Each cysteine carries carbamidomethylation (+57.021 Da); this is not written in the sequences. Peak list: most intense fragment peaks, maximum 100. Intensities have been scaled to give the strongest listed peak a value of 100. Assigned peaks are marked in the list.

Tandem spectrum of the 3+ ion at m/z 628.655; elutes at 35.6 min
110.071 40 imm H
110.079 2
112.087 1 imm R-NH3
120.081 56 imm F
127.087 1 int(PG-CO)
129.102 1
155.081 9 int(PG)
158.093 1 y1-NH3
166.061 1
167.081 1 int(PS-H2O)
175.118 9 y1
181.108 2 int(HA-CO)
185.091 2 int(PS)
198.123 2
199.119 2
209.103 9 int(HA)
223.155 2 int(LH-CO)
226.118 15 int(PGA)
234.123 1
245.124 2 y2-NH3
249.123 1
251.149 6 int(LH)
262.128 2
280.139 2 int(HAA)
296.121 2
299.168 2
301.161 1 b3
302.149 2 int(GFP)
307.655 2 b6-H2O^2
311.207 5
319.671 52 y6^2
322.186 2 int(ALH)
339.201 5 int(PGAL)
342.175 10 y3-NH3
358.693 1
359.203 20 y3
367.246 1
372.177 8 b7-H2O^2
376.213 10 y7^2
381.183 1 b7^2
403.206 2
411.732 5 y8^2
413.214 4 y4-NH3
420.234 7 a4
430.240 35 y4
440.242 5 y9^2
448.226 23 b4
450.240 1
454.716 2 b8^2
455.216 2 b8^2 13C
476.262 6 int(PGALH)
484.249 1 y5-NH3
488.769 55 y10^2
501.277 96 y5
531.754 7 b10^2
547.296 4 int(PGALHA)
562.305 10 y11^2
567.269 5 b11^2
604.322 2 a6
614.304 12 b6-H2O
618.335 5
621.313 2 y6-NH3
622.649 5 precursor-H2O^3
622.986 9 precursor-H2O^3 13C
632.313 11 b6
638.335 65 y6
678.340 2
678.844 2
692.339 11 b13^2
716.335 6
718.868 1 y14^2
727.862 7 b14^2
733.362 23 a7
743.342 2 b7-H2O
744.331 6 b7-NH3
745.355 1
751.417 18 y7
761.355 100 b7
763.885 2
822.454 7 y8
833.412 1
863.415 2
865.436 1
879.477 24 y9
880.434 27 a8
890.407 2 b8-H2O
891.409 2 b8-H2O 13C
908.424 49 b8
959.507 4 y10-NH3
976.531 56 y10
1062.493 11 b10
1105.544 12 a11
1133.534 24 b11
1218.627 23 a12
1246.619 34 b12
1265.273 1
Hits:
1) RSGFPSEFPGALHAAPSR (prob. 99%)
PTMs: none | Formula: C84H126N26O24 | Calculated mass: 1882.9438 Da | Explained intensity: 96% | Cleavages seen: 13 of 17 | Order taken from the database: R1-G3, P5-S6, P16-S17

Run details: Organism: Homo sapiens. Acquired with HCD fragmentation.